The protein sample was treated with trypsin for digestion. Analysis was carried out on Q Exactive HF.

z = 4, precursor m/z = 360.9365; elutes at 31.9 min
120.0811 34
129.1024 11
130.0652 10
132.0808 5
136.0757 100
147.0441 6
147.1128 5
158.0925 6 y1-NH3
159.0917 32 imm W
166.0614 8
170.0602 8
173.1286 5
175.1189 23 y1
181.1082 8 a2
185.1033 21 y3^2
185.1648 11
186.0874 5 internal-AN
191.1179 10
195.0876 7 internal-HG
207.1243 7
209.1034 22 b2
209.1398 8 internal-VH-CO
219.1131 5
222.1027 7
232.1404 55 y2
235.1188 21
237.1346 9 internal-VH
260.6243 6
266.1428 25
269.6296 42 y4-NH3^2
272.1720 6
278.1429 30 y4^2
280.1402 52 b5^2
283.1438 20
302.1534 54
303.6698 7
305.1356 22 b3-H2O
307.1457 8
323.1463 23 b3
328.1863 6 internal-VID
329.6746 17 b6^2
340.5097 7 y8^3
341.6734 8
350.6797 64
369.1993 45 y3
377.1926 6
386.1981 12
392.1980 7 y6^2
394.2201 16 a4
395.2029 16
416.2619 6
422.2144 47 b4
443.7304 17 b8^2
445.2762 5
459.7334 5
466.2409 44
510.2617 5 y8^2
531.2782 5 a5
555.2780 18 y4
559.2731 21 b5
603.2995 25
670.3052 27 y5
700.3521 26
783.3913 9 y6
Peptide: HANVHVIDWHGR
Confidence in the match: 99%
Could also be: none
Modifications: none
Formula: C64H93N23O16
Precursor mass error: -0.1 ppm
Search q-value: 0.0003
Precursor neutral mass: 1439.717 Da